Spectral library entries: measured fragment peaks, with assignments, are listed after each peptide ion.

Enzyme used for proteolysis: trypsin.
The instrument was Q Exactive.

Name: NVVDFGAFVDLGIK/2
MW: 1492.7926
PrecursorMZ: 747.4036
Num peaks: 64
110.0714 5
120.0811 20 immonium F
127.0865 10
129.1026 13 y1-H2O
130.0861 4 y1-NH3
136.0759 14
141.1021 10
147.1130 14 y1
159.0916 5
169.0971 16
169.1339 20
183.1495 31
185.1280 3
186.1240 100 a2
211.1445 11
214.1188 48 b2
217.1371 8
242.1507 4
254.1508 3
260.1971 4 y2
279.0971 4
286.1400 3 DLG internal
313.1870 15 b3
317.2193 8 y3
319.1721 4
391.1608 9 DFGA internal
393.8083 4
393.8713 4
393.8960 4
430.3028 29 y4
455.2136 18
490.2307 3
533.3055 3
534.3070 7
538.2291 5
545.3301 20 y5
588.3347 6
637.2993 6
644.3979 8 y6
680.3732 26
783.3748 3
791.4656 21 y7
793.4573 16
815.4626 11
858.6581 4
858.7560 3
908.4816 6
909.4829 18
919.5255 37 y9
923.4286 4
927.4944 5
1024.5154 4
1037.5349 24
1038.5316 58
1066.5892 25 y10
1083.4479 4
1117.4395 4
1150.6113 10
1151.6144 12
1181.6227 38 y11
1247.6562 7
1248.6694 39
1266.5959 5
1280.6797 35 y12
Confidence: 99%

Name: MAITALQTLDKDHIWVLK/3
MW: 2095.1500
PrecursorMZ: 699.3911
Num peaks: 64
147.1129 24 y1
157.1337 16 AI-CO internal
173.0923 19 TA internal
175.0900 84 a2
185.1285 12 AI internal
187.1443 13 IT-CO internal
197.1287 17 IT-H2O internal
198.5102 11
203.0850 91 b2
207.1127 10
215.1390 12 IT internal
242.1496 14 LQ internal
260.1970 41 y2
268.1655 29 AIT-H2O internal
286.1553 9 WV internal
286.1768 30 AIT internal
316.1690 11 b3
339.2029 11
357.2138 8 LDK internal
359.2651 22 y3
390.4857 10
447.2202 10
545.3447 49 y4
546.2887 14
609.2997 10
645.3575 8
658.4288 13 y5
746.4045 21
779.4185 9
795.4911 24 y6
823.4327 15
859.4875 11
894.4502 16
910.5116 19 y7
930.5259 10
951.4973 16
986.5170 9
1007.5336 21
1009.5137 19
1017.5551 12
1038.6145 22 y8
1108.5792 18
1123.5730 21
1135.6167 23 y9-H2O
1153.6396 41 y9
1208.6521 9
1219.6147 10
1221.6567 17
1236.6597 40
1266.7158 39 y10
1349.7327 37
1367.7709 81 y11
1422.7493 15
1477.8113 31 y12-H2O
1478.7952 27 y12-NH3
1495.8334 28 y12
1521.7903 26
1561.9467 20
1608.9124 56 y13
1679.9551 45 y14
1762.9890 9 y15-H2O
1780.9995 100 y15
1894.0841 39 y16
1965.1141 27 y17
Confidence: 99%

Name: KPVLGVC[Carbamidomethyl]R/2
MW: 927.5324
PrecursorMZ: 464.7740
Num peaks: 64
70.0659 20 immonium P
72.0816 32 immonium V
84.0448 5
84.0813 90 immonium K-NH3
86.0969 45 immonium L/I
101.0713 2
101.1077 7 a1
102.0555 6
110.0718 10
120.0810 100
129.1025 68
130.0864 11
136.0761 13
147.1128 17
159.1129 12
169.1337 18
175.1190 9 y1
185.1649 3
186.1239 7
187.1078 4
197.1285 13
200.0257 7
204.1344 26
219.1493 66
223.1553 9
226.1191 4
226.1551 5 b2
233.1649 12
240.1344 10
244.1292 6
247.1446 8
251.1506 5
258.1448 6
261.1594 3
262.1397 12
265.1190 3
293.1129 3
307.2132 6 b3-H2O
317.2184 7
318.1231 5 y2-NH3
325.2248 2 b3
361.0272 3
372.2236 3
373.1722 4
390.2344 16
400.7257 7 y7^2+
438.3058 2 b4
455.7701 3 parent-H2O^2+
456.2617 6 parent-NH3^2+
491.2387 24 y4
501.2676 5
519.2775 9
536.2358 14
540.3262 5
554.2453 2
587.2974 2 y5-NH3
604.3240 49 y5
653.4099 6
682.3412 55
703.3912 27 y6
781.4062 9
800.4443 66 y7
863.3344 3
928.5469 13
Confidence: 99%